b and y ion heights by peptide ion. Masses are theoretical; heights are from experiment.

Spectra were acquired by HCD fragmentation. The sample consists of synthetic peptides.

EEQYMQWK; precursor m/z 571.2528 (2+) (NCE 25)
147.113	21	y(1)
259.092	18	b(2)
296.649	1	y(4)^2
333.192	58	y(2)
378.181	2	y(5)^2
387.151	12	b(3)
442.210	17	y(6)^2
461.251	54	y(3)
506.731	2	y(7)^2
550.214	4	b(4)
592.291	100	y(4)
681.255	2	b(5)
755.354	99	y(5)
809.313	2	b(6)
883.413	43	y(6)
995.393	1	b(7)
1012.456	2	y(7)

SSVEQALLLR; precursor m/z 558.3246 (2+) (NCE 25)
175.071	18	b(2)
175.119	100	y(1)
274.140	11	b(3)
288.203	69	y(2)
401.287	41	y(3)
403.182	15	b(4)
471.293	16	y(8)^2
514.371	27	y(4)
585.408	49	y(5)
602.278	10	b(6)
713.467	62	y(6)
715.362	12	b(7)
828.446	17	b(8)
842.509	92	y(7)
941.578	21	y(8)

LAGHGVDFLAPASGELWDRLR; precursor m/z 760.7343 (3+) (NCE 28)
175.119	7	y(1)
185.128	3	b(2)
222.656	23	y(3)^2
242.150	3	b(3)
288.203	2	y(2)
379.209	20	b(4)
429.751	4	y(6)^2
436.230	11	b(5)
444.304	6	y(3)
455.743	1	b(9)^2
491.261	1	b(10)^2
535.299	12	b(6)
566.299	1	y(9)^2
575.306	1	b(12)^2
650.344	24	y(11)^2
685.862	17	y(12)^2
742.404	14	y(13)^2
745.410	1	y(5)
797.394	6	b(8)
815.939	36	y(14)^2
858.494	1	y(6)
873.452	47	y(15)^2
910.478	4	b(9)
922.986	22	y(16)^2
951.497	100	y(17)^2
981.515	7	b(10)
997.000	1	b(19)^2
1020.026	4	y(18)^2
1044.558	1	y(8)
1048.537	11	y(19)^2
1053.542	1	b(20)^2
1084.056	2	y(20)^2
1299.680	2	y(11)
1422.701	1	b(15)
1836.891	2	b(18)

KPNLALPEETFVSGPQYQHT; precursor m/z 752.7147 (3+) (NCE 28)
120.066	2	y(1)
226.155	2	b(2)
257.124	14	y(2)
367.732	2	b(7)^2
385.183	9	y(3)
387.182	25	y(6)^2
415.693	13	y(7)^2
432.253	3	b(8)^2
453.282	3	b(4)
459.209	11	y(8)^2
496.774	10	b(9)^2
508.743	6	y(9)^2
524.319	13	b(5)
547.298	28	b(10)^2
548.246	17	y(4)
582.278	2	y(10)^2
620.832	11	b(11)^2
637.403	59	b(6)
670.366	6	b(12)^2
676.305	5	y(5)
713.882	5	b(13)^2
773.358	40	y(6)
810.370	2	y(14)^2
830.379	55	y(7)
863.499	13	b(8)
917.411	100	y(8)
992.541	16	b(9)
1016.480	29	y(9)
1093.589	30	b(10)
1163.548	7	y(10)
1240.657	16	b(11)
1339.726	3	b(12)

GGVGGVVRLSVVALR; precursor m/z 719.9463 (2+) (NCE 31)
175.119	100	y(1)
214.119	8	b(3)
288.203	8	y(2)
359.240	8	y(3)
427.230	12	b(6)
458.309	6	y(4)
557.377	6	y(5)
644.409	13	y(6)
682.399	7	b(8)
757.493	22	y(7)
981.584	11	b(11)
1080.652	23	b(12)
1151.690	26	b(13)
1264.774	41	b(14)

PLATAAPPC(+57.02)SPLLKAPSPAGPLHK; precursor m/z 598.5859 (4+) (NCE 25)
147.113	3	y(1)
211.144	11	b(2)
276.169	1	y(5)^2
282.181	8	b(3)
284.172	2	y(2)
311.687	23	y(6)^2
360.214	31	y(7)^2
383.229	5	b(4)
452.256	6	y(9)^2
454.266	13	b(5)
475.957	31	y(14)^3
487.775	3	y(10)^2
494.309	3	y(4)
504.968	9	y(15)^3
525.303	86	b(6)
551.330	7	y(5)
551.822	3	y(11)^2
558.312	1	y(16)^3
590.663	6	y(17)^3
608.364	7	y(12)^2
622.356	13	b(7)
622.367	13	y(6)
623.013	100	y(18)^3
646.693	6	y(19)^3
664.906	5	y(13)^2
713.432	67	y(14)^2
719.409	11	b(8)
719.420	11	y(7)
727.733	2	y(22)^3
744.916	3	b(15)^2
756.948	34	y(15)^2
806.452	3	y(8)
836.958	19	b(17)^2
836.964	19	y(16)^2
879.439	5	b(9)
885.485	38	b(18)^2
885.490	38	y(17)^2
903.505	11	y(9)
934.017	10	y(18)^2
966.471	6	b(10)
969.535	1	y(19)^2
974.542	5	y(10)
1102.637	1	y(11)